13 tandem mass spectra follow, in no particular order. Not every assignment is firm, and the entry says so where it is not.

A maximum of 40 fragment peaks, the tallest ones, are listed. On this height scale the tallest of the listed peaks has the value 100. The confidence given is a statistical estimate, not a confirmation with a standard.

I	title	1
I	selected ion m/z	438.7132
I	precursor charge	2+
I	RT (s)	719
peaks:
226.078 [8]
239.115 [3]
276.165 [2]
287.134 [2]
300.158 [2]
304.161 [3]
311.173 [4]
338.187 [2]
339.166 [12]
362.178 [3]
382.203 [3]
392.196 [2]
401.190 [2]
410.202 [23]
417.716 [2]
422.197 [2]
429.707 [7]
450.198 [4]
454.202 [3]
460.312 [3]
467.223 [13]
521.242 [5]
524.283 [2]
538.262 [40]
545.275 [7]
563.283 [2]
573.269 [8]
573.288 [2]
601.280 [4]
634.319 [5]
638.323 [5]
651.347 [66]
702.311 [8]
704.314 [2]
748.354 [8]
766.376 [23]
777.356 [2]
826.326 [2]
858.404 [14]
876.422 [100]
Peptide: QD(-h2o)LAYER (confidence 75%)
Fragment annotation: 304.16 (y2); 467.22 (y3); 538.26 (y4); 651.35 (y5); 748.35 (y6); 226.08 (b2); 339.17 (b3); 410.20 (b4); 573.27 (b5); 702.31 (b6); 287.13 (y2-NH3); 450.20 (y3-NH3); 521.24 (y4-NH3); 634.32 (y5-NH3); 392.20 (b4-H2O); 311.17 (a3); 545.28 (a5); 429.71 (parent-H2O(2+)); 876.42 (parent)

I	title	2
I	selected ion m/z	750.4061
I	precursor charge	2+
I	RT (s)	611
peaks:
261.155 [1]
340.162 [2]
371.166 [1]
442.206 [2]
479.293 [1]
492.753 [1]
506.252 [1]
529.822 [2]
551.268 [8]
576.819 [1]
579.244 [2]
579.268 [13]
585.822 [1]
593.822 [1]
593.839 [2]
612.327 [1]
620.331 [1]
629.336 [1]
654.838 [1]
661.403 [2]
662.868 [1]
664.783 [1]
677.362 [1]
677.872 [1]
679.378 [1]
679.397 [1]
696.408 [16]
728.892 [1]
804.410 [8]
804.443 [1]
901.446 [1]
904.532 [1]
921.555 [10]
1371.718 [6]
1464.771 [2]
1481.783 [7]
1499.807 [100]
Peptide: GGAQGAHPKPPLQNK (confidence 99%)
Fragment annotation: 261.16 (y2); 696.41 (y6); 921.56 (y8); 593.84 (y11(2+)); 371.17 (b5); 442.21 (b6); 579.27 (b7); 804.41 (b9); 901.45 (b10); 620.33 (b13(2+)); 677.36 (b14(2+)); 679.38 (y6-NH3); 904.53 (y8-NH3); 551.27 (a7); 1499.81 (parent); 661.40 (int PKPPLQ)

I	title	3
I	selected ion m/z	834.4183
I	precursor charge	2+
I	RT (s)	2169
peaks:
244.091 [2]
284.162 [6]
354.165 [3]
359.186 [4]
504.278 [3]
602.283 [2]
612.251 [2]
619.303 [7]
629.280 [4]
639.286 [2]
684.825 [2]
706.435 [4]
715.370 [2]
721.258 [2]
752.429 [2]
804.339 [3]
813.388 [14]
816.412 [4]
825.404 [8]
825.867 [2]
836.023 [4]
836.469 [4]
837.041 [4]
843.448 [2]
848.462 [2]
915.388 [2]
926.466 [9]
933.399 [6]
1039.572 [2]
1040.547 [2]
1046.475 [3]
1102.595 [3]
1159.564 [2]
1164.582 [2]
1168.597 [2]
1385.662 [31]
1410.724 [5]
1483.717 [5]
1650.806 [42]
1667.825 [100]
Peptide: QELEEILH(cam)DLESR (confidence 75%)
Fragment annotation: 504.28 (y4); 619.30 (y5); 813.39 (y6); 926.47 (y7); 1039.57 (y8); 1168.60 (y9); 1410.72 (y11); 629.28 (b5); 602.28 (y5-NH3); 354.17 (b3-NH3); 612.25 (b5-NH3); 825.40 (parent-H2O(2+)); 1667.83 (parent)

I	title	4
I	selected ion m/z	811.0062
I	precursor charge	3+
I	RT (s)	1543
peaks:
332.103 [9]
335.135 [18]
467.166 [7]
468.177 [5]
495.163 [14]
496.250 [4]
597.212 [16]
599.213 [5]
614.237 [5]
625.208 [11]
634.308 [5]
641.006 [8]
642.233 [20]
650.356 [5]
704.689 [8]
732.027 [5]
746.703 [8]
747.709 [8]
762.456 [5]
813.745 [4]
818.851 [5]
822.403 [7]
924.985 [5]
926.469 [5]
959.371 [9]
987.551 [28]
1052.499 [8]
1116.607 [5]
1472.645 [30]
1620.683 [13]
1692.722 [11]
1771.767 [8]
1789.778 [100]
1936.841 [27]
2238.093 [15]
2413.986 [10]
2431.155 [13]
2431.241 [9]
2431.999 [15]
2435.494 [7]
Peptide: C(cam)GNYFPGYPC(cam)YGTNFHGTYR (confidence 90%)
Fragment annotation: 496.25 (y4); 1052.50 (y9); 1472.65 (y12); 1692.72 (y14); 1789.78 (y15); 1936.84 (y16); 332.10 (b3); 495.16 (b4); 642.23 (b5); 959.37 (b8); 1771.77 (y15-H2O); 625.21 (b5-NH3); 614.24 (a5); 335.14 (int GNY)

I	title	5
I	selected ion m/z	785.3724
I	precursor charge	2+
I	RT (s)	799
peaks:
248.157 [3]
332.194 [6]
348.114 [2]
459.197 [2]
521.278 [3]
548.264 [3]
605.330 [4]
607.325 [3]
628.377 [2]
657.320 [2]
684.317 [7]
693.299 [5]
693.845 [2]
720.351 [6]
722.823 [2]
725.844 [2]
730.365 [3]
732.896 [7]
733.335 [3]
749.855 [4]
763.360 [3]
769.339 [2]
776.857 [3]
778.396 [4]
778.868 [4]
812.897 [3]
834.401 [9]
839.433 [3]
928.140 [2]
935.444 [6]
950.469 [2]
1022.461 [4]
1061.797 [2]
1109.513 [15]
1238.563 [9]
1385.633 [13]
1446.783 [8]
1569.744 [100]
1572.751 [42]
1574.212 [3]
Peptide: ALFESSTNN(deam)NKDTK (confidence 90%)
Fragment annotation: 248.16 (y2); 605.33 (y5); 720.35 (y6); 834.40 (y7); 935.44 (y8); 1022.46 (y9); 1109.51 (y10); 1238.56 (y11); 1385.63 (y12); 693.30 (y12(2+)); 749.86 (y13(2+)); 332.19 (b3); 548.26 (b5); 684.32 (y12-H2O(2+)); 776.86 (parent-NH3(2+)); 1569.74 (parent)

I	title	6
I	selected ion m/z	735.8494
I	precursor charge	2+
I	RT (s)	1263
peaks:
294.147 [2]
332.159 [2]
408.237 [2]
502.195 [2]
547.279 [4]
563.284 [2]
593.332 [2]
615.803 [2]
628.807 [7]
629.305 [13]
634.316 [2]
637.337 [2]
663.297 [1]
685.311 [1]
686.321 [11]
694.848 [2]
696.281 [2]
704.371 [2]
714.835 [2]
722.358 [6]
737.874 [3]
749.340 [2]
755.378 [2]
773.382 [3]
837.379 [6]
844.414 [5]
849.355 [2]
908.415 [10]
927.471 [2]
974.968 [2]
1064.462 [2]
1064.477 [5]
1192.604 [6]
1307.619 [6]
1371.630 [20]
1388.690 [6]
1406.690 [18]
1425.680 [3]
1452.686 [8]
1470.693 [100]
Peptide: unassigned

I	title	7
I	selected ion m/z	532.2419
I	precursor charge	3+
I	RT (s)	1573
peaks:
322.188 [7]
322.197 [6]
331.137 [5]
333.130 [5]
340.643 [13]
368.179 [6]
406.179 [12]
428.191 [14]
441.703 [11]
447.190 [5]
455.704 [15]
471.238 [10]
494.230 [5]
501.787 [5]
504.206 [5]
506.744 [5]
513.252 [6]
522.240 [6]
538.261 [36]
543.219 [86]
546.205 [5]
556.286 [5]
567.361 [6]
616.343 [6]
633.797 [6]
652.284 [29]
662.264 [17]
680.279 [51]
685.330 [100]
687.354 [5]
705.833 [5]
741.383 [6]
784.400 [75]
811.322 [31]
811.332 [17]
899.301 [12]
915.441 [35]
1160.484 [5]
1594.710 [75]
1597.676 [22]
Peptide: QGYPD(-h2o)HMVFSEFR (confidence 80%)
Fragment annotation: 322.19 (y2); 538.26 (y4); 685.33 (y5); 784.40 (y6); 915.44 (y7); 543.22 (b5); 680.28 (b6); 340.64 (b6(2+)); 811.32 (b7); 331.14 (b3-H2O); 428.19 (b4-H2O); 662.26 (b6-H2O); 652.28 (a6); 1594.71 (parent); 368.18 (int HMV)

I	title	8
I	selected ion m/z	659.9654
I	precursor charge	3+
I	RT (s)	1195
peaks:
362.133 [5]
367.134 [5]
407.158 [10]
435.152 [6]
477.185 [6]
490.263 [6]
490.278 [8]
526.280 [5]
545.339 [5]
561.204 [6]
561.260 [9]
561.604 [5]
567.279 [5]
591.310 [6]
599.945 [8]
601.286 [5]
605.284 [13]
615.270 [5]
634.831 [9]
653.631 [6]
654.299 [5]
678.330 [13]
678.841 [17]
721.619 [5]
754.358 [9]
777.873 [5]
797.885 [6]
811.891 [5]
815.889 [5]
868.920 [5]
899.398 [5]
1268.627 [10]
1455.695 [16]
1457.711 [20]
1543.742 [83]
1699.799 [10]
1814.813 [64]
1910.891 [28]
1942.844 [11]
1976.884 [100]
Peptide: YDS(-h2o)SSTSSSDRYDSLLGR (confidence 40%); or YD(-h2o)SSSTSSSDRYDSLLGR (confidence 40%)
Too few site-determining ions to place the modification firmly.
Fragment annotation (top candidate): 545.34 (y5); 490.26 (y8(2+)); 591.31 (y10(2+)); 1268.63 (y11); 678.33 (y12(2+)); 1543.74 (y14); 815.89 (y15(2+)); 1699.80 (y16); 1814.81 (y17); 435.15 (b4); 899.40 (y17-NH3(2+)); 407.16 (a4); 654.30 (parent-NH3(3+))

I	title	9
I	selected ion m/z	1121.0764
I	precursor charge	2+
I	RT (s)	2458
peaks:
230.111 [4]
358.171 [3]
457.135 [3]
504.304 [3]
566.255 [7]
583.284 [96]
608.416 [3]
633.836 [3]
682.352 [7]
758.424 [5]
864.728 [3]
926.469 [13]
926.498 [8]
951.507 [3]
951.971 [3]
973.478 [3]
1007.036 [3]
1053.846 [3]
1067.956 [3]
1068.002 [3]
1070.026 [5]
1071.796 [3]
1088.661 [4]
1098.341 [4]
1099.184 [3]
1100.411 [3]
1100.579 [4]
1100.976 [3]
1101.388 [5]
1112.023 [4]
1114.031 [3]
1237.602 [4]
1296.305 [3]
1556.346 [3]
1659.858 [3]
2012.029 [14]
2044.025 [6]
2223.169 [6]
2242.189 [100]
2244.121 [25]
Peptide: YGPEVLVGHLSYPFVPGAQPN (confidence 80%)
Fragment annotation: 230.11 (y2); 358.17 (y3); 583.28 (y6); 682.35 (y7); 926.47 (y9); 2012.03 (b19); 566.26 (y6-NH3)

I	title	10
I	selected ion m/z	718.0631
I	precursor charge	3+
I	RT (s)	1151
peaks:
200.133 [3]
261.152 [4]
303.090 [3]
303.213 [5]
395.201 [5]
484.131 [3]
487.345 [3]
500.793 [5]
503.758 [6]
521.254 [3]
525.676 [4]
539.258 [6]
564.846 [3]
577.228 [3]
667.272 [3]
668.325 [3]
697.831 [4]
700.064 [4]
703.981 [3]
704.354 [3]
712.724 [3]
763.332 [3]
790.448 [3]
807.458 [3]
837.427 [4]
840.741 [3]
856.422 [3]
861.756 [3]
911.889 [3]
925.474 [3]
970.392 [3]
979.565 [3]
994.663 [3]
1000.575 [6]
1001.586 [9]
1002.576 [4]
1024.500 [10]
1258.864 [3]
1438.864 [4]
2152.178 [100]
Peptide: (cam)-HSISGPISTSKPLTALSDKR (confidence 20%); or H(cam)SISGPISTSKPLTALSDKR (confidence 15%)
Too few site-determining ions to place the modification firmly.
Fragment annotation (top candidate): 303.21 (y2); 790.45 (y7); 1000.58 (y9); 500.79 (y9(2+)); 564.85 (y10(2+)); 807.46 (y15(2+)); 979.57 (y19(2+)); 395.20 (b3); 539.26 (b5); 1024.50 (b10); 925.47 (b18(2+)); 521.25 (b5-H2O); 503.76 (b10-H2O(2+)); 2152.18 (parent)

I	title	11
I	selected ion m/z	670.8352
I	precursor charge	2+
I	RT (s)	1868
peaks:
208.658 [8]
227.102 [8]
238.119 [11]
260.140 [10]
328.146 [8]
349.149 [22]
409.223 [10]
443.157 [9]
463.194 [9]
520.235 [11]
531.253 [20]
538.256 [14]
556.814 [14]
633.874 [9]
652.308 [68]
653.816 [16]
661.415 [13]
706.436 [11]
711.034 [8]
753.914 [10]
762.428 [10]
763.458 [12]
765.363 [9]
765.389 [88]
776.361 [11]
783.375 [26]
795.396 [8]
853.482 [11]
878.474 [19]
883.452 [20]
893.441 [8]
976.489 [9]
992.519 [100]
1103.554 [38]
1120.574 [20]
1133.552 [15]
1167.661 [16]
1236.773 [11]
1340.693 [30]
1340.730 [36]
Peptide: (cam)-YQNLLNEFSR (confidence 85%)
Fragment annotation: 409.22 (y3); 538.26 (y4); 652.31 (y5); 765.39 (y6); 878.47 (y7); 992.52 (y8); 1120.57 (y9); 349.15 (b2); 463.19 (b3); 1103.55 (y9-NH3)

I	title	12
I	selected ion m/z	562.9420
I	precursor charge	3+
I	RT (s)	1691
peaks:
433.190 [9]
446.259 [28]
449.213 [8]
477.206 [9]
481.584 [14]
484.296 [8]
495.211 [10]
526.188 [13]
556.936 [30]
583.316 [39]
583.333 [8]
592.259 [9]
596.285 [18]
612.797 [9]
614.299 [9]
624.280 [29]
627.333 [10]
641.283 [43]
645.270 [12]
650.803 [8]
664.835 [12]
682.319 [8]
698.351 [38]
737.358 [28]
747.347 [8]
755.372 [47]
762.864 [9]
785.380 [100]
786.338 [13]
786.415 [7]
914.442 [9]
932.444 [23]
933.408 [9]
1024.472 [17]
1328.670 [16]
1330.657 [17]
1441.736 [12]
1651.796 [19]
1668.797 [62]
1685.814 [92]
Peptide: EDLHFLFSN(deam)HGEIK (confidence 90%)
Fragment annotation: 446.26 (y4); 583.32 (y5); 698.35 (y6); 785.38 (y7); 932.44 (y8); 481.58 (y12(3+)); 495.21 (b4); 755.37 (b6); 914.44 (y8-H2O); 477.21 (b4-H2O); 624.28 (b5-H2O); 737.36 (b6-H2O); 641.28 (b11-NH3(2+)); 556.94 (parent-H2O(3+))

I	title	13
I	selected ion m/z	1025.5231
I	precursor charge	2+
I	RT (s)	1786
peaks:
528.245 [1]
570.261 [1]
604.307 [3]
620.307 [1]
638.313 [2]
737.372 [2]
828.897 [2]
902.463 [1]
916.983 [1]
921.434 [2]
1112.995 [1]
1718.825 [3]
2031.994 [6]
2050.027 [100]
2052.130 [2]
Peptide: FAIGSQVSEH(cam)SIVQDFTK (confidence 30%); or FAIGSQVSE(cam)HSIVQDFTK (confidence 10%)
Too few site-determining ions to place the modification firmly.
Fragment annotation (top candidate): 638.31 (y5); 737.37 (y6); 1718.83 (y15); 604.31 (b6); 620.31 (y5-H2O); 2050.03 (parent)

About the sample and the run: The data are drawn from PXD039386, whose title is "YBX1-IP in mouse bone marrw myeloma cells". This one is from Mus musculus. Conditions of this sample: material: bone marrow myeloma cells; treatment: immunoprecipitation with anti-YBX1 antibody; extract: YBX1 immunoprecipitate, in-gel trypsin digest. The proteins had been digested by trypsin. Instrument used: Q Exactive HF. Fragmentation used: CID.